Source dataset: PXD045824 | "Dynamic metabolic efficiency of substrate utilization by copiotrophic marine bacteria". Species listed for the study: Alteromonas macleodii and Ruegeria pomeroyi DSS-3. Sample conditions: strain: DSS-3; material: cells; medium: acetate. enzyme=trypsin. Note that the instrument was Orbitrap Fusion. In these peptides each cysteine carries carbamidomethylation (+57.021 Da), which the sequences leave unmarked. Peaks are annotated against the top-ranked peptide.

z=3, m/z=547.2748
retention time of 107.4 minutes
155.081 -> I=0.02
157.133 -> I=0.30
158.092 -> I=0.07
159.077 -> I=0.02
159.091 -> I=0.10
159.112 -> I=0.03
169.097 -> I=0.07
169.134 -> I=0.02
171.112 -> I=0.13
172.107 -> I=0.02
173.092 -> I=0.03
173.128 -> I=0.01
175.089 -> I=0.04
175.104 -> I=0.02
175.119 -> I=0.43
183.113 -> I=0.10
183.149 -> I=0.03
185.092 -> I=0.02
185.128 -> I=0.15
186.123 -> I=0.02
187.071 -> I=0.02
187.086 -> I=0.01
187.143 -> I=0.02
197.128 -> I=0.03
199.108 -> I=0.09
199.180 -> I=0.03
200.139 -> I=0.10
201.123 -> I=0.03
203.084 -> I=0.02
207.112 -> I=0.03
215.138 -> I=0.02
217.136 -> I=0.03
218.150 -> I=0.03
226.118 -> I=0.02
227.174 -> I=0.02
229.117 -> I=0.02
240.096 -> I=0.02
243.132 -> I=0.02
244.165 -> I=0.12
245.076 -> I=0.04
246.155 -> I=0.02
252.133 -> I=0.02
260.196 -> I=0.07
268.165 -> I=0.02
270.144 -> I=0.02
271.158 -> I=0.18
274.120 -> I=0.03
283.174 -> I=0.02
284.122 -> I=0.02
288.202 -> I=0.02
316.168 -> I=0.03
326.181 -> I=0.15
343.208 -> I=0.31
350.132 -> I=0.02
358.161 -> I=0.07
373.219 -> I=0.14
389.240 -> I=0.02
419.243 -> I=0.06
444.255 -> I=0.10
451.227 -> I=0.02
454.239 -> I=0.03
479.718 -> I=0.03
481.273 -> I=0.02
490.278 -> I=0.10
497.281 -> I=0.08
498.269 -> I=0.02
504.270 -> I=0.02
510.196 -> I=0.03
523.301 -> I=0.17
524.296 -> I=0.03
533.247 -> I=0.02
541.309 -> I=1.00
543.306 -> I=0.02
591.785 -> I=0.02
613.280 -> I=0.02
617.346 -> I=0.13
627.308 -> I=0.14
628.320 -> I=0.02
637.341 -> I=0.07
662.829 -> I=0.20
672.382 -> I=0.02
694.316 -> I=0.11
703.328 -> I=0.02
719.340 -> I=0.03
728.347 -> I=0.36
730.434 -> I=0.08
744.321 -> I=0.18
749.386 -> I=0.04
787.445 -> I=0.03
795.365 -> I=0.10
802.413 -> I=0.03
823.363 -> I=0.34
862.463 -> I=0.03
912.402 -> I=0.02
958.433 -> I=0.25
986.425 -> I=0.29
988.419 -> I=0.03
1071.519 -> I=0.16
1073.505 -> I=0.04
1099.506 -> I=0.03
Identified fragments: y(1) at 175.12, y(2) at 246.16, y(3) at 343.21, y(3)++ at 172.11, y(4) at 444.26, y(5) at 541.31, y(5)++ at 271.16, y(10)++ at 591.79, y(11)++ at 627.31, y(12)++ at 662.83, y(13)++ at 728.35, b(2) at 185.13, b(3) at 316.17, b(7) at 694.32, b(8) at 823.36, b(9) at 986.43, b(10) at 1099.51, y(1)-NH3 at 158.09, y(3)-NH3 at 326.18, y(5)-H2O at 523.30, y(9)-H2O++ at 533.25, y(13)-H2O++ at 719.34, a(2) at 157.13, a(8) at 795.37, a(9) at 958.43, a(10) at 1071.52, int(PA) at 169.10, int(AV) at 171.11, int(MA-CO) at 175.09, int(PT) at 199.11, int(MA) at 203.08, int(TPA-H2O) at 252.13, int(TPA) at 270.14, int(MAA) at 274.12
Candidates:
* ALMAAVDEYIPTPAR with a sodium ion in place of a proton (+21.982 Da) (unlocalised) (prob. 90%)
Source protein: Elongation factor Tu (tuf1, Q5LMR5); Location: 188-202; Species: Ruegeria pomeroyi; Neutral mass: 1638.803 Da